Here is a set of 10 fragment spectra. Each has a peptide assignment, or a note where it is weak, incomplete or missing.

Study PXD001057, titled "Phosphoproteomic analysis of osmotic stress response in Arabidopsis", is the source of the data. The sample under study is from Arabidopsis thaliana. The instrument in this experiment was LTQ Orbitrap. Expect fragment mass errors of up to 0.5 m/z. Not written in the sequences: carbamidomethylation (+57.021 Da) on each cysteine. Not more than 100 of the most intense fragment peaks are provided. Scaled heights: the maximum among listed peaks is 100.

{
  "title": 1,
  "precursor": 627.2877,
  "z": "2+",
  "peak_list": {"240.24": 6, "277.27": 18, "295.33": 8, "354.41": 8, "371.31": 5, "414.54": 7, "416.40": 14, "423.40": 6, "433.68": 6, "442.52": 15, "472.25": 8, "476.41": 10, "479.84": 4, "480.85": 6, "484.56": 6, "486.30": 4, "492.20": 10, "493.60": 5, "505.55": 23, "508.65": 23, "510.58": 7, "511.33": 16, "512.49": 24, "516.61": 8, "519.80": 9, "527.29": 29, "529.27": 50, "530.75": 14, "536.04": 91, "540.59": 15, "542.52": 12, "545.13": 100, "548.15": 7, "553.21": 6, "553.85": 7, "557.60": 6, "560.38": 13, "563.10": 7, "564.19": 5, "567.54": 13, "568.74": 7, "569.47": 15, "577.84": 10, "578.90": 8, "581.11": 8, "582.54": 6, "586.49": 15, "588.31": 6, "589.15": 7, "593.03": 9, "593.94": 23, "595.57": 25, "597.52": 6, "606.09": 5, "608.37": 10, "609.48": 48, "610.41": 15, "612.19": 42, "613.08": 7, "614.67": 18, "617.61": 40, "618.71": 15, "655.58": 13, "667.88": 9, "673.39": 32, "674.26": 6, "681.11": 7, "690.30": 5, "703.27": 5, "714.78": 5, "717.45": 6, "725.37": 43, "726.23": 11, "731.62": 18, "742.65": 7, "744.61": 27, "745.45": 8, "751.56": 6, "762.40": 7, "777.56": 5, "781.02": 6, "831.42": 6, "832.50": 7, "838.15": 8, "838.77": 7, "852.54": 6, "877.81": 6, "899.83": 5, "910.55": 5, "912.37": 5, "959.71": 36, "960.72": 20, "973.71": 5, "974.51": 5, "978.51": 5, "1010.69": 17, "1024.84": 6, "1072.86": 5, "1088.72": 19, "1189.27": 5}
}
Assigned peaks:
* 545.13 = b11++
* 529.27 = b5
* 725.37 = y7
* 959.71 = b10
* 673.39 = b7
* 744.61 = b8
* 512.49 = b5-NH3
* 960.72 = b10 M+1
* 1088.72 = b11
* 277.27 = y2-H2O
* 1010.69 = y10
* 511.33 = b5-H2O
* 569.47 = b6-NH3
* 586.49 = b6
* 416.40 = b4
* 655.58 = b7-H2O
* 726.23 = y7 M+1
* 745.45 = b8 M+1
* 295.33 = y2
* 510.58 = y4
* 423.40 = y3
* 674.26 = b7 M+1
Likeliest peptide: N[+0.9840]KGDIGSASQEF
Match probability: 99%

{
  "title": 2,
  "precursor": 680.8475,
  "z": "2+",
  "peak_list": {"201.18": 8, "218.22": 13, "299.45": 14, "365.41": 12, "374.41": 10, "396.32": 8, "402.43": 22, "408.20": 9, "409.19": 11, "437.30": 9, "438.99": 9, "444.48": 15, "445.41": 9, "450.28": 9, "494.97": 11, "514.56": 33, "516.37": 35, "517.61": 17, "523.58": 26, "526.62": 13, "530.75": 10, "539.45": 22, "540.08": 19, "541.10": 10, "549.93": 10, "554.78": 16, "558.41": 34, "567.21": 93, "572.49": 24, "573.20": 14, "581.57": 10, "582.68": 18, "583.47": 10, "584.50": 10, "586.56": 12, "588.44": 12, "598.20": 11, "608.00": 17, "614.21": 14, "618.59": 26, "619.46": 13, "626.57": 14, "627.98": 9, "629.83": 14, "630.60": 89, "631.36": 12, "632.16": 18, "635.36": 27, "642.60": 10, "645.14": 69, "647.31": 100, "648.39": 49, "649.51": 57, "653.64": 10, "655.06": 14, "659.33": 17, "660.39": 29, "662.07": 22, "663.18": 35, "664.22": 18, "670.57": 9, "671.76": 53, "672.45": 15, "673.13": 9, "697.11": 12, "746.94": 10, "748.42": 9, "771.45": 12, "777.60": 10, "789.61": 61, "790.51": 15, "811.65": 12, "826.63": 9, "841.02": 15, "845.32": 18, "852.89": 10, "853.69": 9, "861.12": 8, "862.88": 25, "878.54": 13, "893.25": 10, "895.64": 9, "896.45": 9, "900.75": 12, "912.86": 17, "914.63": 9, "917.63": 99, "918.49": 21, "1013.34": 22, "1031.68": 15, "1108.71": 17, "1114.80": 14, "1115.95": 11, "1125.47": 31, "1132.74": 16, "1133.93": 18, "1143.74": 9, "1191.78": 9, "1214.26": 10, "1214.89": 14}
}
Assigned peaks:
* 917.63 = y8
* 567.21 = y10++
* 789.61 = y7
* 671.76 = precursor-H2O++
* 516.37 = y5
* 523.58 = y9++
* 572.49 = b5
* 402.43 = y4
* 918.49 = y8 M+1
* 1132.74 = y10
* 444.48 = b4
* 790.51 = y7 M+1
* 218.22 = y2
* 1143.74 = b10
* 201.18 = a2 or y2-NH3
Likeliest peptide: N[+0.9840]LSQQCLNALAK
Match probability: 80%
Alternative assignments: NLSQ[+0.9840]QCLNALAK [15%]

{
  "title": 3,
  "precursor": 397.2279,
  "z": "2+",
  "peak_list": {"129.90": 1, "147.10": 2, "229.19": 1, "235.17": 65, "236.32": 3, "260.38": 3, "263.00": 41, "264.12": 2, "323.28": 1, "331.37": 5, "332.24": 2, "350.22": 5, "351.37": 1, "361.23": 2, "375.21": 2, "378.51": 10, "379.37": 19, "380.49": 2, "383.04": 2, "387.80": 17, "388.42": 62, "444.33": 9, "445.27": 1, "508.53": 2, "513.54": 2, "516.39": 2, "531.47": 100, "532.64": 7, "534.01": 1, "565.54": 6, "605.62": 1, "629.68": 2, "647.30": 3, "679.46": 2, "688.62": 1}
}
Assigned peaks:
* 531.47 = y5
* 235.17 = a2
* 388.42 = precursor-H2O++
* 263.00 = b2
* 444.33 = y4
* 532.64 = y5 M+1
* 350.22 = b3
* 331.37 = y3
* 647.30 = b6
* 260.38 = y2
* 513.54 = y5-H2O
* 147.10 = y1
* 351.37 = b3 M+1
Likeliest peptide: DFSLALK
Match probability: 75%
Alternative assignments: anything else [25%]

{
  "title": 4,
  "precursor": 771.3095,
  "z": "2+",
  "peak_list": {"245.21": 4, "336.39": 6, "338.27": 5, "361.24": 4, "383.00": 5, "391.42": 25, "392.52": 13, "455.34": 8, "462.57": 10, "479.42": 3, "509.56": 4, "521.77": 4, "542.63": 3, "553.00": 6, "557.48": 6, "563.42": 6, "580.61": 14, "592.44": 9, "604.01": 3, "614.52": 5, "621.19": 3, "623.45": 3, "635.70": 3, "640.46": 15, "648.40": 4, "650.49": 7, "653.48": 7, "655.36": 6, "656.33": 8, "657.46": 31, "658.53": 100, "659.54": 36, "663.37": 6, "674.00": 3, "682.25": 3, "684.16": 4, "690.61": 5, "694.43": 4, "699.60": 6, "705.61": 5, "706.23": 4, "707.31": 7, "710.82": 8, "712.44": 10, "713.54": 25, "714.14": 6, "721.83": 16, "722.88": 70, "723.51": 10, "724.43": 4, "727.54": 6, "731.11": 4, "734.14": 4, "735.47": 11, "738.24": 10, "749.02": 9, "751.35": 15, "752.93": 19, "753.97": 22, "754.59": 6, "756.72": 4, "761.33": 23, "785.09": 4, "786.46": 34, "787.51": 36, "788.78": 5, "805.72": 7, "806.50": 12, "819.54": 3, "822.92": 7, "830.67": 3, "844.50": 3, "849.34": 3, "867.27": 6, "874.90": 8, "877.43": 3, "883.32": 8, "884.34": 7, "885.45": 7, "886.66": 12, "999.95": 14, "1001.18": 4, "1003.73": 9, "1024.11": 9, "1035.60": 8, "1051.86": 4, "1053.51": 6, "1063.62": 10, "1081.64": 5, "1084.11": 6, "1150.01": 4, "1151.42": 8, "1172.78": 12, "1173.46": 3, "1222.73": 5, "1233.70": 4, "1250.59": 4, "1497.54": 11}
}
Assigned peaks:
* 658.53 = y6
* 659.54 = y6 M+1
* 787.51 = y7
* 786.46 = b8-H3PO4
* 657.46 = b7-H3PO4
* 391.42 = y3
* 640.46 = y6-H2O
* 1172.78 = y11
* 886.66 = y8
* 1063.62 = b10-NH3
* 462.57 = y4
* 656.33 = b6
* 1053.51 = b11-H3PO4
Likeliest peptide: S[+79.9663]DSN[+0.9840]GNVEPVASER
Match probability: 85%
Alternative assignments: SDS[+79.9663]NGN[+0.9840]VEPVASER [10%]; S[+79.9663]DSNGN[+0.9840]VEPVASER [5%]

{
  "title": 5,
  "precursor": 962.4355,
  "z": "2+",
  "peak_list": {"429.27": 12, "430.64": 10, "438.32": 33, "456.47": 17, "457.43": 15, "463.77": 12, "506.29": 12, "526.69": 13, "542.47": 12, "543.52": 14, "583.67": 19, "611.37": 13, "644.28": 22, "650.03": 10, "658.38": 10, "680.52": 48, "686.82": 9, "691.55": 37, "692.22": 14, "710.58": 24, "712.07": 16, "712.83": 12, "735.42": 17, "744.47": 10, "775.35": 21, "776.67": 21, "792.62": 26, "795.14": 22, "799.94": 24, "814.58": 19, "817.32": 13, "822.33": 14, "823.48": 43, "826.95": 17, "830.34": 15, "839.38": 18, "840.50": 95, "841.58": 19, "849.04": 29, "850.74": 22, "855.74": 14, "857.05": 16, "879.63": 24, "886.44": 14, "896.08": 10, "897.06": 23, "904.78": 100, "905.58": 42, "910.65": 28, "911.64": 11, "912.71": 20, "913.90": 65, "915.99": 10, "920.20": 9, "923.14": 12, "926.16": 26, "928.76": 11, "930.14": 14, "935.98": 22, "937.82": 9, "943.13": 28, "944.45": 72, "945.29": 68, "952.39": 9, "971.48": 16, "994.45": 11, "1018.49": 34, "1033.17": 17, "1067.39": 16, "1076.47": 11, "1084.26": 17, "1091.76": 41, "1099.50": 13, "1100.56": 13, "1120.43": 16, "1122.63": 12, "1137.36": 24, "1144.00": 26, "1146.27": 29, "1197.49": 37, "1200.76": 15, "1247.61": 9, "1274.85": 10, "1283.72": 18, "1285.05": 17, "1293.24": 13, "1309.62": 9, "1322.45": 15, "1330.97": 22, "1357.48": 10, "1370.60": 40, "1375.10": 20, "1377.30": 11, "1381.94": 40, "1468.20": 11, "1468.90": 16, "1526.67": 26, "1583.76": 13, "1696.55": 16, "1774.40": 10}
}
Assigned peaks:
* 840.50 = y7
* 913.90 = precursor-H3PO4++
* 680.52 = y6
* 823.48 = y7-NH3
* 1381.94 = y12
* 1370.60 = y13-H3PO4 or b13-H3PO4
* 1197.49 = y10
* 691.55 = y12++
* 438.32 = b4-H2O
* 849.04 = y15++
* 792.62 = y14++
* 710.58 = b7-NH3
* 841.58 = y7 M+1
* 1283.72 = y12-H3PO4 or b12-H2O
* 456.47 = y4 or b4
* 971.48 = b9
* 1468.90 = y13 or b13
* 543.52 = b5
* 1583.76 = y14
Likeliest peptide: QVIDSPSPFLCGS[+79.9663]PPSR
Match probability: 98%

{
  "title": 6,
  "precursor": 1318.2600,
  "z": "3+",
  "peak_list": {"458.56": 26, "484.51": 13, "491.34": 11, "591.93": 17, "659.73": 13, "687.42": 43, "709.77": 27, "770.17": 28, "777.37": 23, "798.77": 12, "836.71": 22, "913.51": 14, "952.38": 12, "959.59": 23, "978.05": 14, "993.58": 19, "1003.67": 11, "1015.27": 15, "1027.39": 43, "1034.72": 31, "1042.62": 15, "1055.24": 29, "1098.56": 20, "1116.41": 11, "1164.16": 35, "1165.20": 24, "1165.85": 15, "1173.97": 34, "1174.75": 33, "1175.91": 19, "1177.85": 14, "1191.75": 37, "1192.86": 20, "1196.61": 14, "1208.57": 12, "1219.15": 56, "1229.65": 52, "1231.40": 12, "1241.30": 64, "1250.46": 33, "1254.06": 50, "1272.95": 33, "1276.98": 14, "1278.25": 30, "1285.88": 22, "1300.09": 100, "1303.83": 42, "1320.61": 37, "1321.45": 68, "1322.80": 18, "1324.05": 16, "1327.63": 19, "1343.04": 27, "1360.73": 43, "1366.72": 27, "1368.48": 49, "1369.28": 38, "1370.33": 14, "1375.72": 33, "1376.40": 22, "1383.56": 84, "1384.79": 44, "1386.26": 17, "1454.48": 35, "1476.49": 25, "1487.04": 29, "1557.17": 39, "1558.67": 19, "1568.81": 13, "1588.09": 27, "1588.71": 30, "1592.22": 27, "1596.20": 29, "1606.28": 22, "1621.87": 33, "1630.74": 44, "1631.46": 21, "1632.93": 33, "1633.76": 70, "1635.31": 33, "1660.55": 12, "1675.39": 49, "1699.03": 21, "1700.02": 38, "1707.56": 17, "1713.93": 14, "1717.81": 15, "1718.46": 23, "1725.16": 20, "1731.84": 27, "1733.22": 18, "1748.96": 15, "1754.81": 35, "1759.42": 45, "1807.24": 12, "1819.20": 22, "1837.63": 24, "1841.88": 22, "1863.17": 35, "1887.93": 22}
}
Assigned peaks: none made
Likeliest peptide: unidentified

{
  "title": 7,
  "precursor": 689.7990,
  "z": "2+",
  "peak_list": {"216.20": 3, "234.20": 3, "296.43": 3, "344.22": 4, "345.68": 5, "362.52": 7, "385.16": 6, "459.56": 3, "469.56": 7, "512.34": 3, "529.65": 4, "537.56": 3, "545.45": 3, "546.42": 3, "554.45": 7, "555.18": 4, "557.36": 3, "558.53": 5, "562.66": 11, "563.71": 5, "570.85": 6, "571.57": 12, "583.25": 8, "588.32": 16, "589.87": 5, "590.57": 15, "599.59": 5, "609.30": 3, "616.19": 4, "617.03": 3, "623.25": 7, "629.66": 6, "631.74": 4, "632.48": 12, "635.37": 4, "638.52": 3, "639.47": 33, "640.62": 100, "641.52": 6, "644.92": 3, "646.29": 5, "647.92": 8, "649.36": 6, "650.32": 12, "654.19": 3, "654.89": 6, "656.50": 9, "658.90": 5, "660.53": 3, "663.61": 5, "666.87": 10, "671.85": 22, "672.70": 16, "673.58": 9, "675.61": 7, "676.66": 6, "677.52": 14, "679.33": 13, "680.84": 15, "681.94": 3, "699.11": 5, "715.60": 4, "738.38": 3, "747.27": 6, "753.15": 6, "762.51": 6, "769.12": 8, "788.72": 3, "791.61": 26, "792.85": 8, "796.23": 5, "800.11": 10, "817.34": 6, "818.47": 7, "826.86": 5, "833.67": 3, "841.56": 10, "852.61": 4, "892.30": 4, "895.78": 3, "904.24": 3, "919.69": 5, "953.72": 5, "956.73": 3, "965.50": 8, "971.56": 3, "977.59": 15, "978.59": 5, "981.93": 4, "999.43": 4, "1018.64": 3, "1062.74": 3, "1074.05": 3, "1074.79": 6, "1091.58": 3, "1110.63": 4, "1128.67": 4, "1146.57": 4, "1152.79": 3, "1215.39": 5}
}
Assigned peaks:
* 791.61 = y7
* 588.32 = b5
* 680.84 = precursor-H2O++
* 977.59 = y8
* 677.52 = y6
* 632.48 = y11++
* 562.66 = y5
* 817.34 = b7
* 385.16 = b4-NH3
* 563.71 = y5 M+1
* 978.59 = y8 M+1
* 999.43 = b9-H2O
* 1091.58 = y9
* 545.45 = y5-NH3
* 234.20 = y2
Likeliest peptide: N[+0.9840]GDNWNDSIQSK
Match probability: 95%

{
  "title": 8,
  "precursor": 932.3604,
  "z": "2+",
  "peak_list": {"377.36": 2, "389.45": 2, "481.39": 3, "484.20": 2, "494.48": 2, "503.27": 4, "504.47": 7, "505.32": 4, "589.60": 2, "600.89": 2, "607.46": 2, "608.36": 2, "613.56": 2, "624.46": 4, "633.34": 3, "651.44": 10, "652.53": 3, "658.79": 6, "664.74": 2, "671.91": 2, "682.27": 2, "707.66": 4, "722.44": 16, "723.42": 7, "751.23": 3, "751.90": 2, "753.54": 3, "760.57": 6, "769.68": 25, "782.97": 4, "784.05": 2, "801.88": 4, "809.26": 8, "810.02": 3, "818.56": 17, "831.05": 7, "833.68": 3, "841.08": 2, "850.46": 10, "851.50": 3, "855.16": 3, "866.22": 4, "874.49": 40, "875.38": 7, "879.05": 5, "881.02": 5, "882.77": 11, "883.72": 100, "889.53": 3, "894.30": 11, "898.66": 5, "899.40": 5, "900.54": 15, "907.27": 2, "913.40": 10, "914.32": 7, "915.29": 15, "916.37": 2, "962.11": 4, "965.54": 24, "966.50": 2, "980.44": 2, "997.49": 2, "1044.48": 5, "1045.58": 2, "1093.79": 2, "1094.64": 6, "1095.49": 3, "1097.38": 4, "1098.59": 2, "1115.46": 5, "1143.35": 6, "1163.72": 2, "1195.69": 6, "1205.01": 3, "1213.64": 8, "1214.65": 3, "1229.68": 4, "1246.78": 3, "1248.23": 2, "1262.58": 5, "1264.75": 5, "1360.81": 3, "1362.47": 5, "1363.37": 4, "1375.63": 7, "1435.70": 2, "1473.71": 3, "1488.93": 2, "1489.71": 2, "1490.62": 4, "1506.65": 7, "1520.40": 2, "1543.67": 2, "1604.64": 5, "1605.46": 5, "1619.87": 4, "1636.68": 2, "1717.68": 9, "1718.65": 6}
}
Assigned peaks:
* 883.72 = precursor-H3PO4++
* 874.49 = y15++
* 769.68 = y14-H3PO4++
* 965.54 = y8
* 818.56 = y14++
* 722.44 = y6
* 850.46 = y7
* 651.44 = y5
* 1717.68 = b15
* 1213.64 = b11
* 1506.65 = b14-H3PO4
* 723.42 = y6 M+1
* 504.47 = y4
* 1094.64 = y9
* 1718.65 = b15 M+1
* 1264.75 = y11-H3PO4
* 899.40 = b8
* 1044.48 = b10-H3PO4
* 1605.46 = b14 M+1
* 1604.64 = b14
* 1115.46 = b11-H3PO4
* 1262.58 = b12-H3PO4
* 1619.87 = b15-H3PO4
* 652.53 = y5 M+1
* 851.50 = y7 M+1
* 1214.65 = b11 M+1
* 1095.49 = y9 M+1
* 1473.71 = y12-H2O
* 1489.71 = b13
* 966.50 = y8 M+1
* 1045.58 = b10-H3PO4 M+1
Likeliest peptide: DIGSES[+79.9663]TEDQAM[+15.9949]EDIK
Match probability: 80%
Alternative assignments: DIGS[+79.9663]ESTEDQAM[+15.9949]EDIK [15%]; DIGSEST[+79.9663]EDQAM[+15.9949]EDIK [5%]

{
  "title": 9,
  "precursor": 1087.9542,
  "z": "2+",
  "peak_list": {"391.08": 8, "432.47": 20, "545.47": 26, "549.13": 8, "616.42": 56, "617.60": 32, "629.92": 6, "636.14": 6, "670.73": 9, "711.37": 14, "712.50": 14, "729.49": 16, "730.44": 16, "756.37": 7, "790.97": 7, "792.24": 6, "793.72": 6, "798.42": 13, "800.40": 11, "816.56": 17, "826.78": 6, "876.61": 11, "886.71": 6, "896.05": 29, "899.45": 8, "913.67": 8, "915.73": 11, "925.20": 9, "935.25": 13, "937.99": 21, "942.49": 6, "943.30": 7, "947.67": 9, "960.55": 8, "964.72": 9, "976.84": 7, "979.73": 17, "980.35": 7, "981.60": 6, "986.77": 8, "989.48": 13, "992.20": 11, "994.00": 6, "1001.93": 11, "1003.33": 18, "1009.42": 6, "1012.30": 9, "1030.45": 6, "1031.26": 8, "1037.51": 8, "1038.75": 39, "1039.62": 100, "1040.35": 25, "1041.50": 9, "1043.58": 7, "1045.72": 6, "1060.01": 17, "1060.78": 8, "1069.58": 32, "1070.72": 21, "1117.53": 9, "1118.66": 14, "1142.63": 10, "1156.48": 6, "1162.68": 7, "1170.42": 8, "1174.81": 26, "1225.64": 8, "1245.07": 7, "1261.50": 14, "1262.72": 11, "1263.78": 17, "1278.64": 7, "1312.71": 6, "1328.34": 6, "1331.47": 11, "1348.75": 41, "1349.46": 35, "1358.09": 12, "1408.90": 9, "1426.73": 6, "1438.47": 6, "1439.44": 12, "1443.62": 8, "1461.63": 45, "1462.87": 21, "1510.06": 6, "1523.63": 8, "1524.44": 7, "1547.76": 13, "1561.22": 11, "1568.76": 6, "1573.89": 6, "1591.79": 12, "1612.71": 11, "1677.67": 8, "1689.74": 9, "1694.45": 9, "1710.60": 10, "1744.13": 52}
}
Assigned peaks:
* 616.42 = y5 or b6-H3PO4
* 1461.63 = y14 or b15-H3PO4
* 1348.75 = y13
* 1038.75 = precursor-H3PO4++
* 1174.81 = y11
* 545.47 = y4
* 1040.35 = b10-H2O
* 432.47 = y3
* 816.56 = b8-H3PO4
* 729.49 = y6 or b7-H3PO4
* 1261.50 = y12
* 1612.71 = b16-H2O
* 800.40 = y7
* 915.73 = y8
* 1117.53 = y10
* 960.55 = b10-H3PO4
* 1162.68 = b12-H3PO4
* 1156.48 = b11-NH3
* 1573.89 = y15-NH3
* 1030.45 = a10
Likeliest peptide: SDS[+79.9663]QSELSSGN[+0.9840]SDALAIEQR
Match probability: 45%
Alternative assignments: SDSQS[+79.9663]ELSSGN[+0.9840]SDALAIEQR [30%]; S[+79.9663]DSQSELSSGN[+0.9840]SDALAIEQR [20%]

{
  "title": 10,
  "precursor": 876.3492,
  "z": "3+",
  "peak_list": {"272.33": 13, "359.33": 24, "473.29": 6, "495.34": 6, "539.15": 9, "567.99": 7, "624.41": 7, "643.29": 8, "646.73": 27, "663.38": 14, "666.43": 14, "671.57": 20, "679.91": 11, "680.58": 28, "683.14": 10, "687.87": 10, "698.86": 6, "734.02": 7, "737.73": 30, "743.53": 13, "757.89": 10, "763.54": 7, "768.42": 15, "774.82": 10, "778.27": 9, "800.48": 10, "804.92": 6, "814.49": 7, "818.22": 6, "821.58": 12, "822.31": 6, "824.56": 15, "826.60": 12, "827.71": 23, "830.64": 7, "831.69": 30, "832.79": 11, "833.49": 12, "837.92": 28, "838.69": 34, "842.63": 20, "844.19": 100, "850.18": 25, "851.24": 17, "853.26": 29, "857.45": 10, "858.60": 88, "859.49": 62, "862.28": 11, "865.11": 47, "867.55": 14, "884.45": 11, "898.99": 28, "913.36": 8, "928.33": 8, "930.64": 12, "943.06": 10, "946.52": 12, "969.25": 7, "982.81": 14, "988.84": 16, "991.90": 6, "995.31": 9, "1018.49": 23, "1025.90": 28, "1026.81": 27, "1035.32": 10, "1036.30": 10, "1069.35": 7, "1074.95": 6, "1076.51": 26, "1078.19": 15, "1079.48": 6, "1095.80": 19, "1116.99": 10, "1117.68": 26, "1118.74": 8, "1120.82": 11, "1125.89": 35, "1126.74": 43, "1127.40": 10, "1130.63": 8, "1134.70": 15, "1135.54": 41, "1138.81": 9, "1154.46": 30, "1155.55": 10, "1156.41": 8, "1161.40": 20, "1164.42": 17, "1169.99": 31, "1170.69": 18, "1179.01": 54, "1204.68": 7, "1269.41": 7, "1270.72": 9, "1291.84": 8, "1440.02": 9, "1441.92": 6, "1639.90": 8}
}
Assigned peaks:
* 858.60 = y17++
* 831.69 = y8
* 1154.46 = b11
* 737.73 = y14++
* 898.99 = b17++
* 680.58 = y13++
* 646.73 = y6
* 359.33 = y3
* 671.57 = b14-H3PO4++ or y13-H2O++
* 1170.69 = y11-H2O or b12-H3PO4
* 768.42 = b6
* 663.38 = b13++
* 272.33 = y2
* 930.64 = y19++
* 946.52 = y9
* 832.79 = y8 M+1
* 884.45 = a8
* 1155.55 = b11 M+1
* 1035.32 = b20++
* 774.82 = y7
* 969.25 = b9
Likeliest peptide: [+42.0106]-GDS[+79.9663]DRDSGGGQNGNNQN[+0.9840]GQSSLSPR
Match probability: 55%
Alternative assignments: [+42.0106]-GDSDRDS[+79.9663]GGGQNGNNQN[+0.9840]GQSSLSPR [20%]; [+42.0106]-GDS[+79.9663]DRDSGGGQN[+0.9840]GNNQNGQSSLSPR [15%]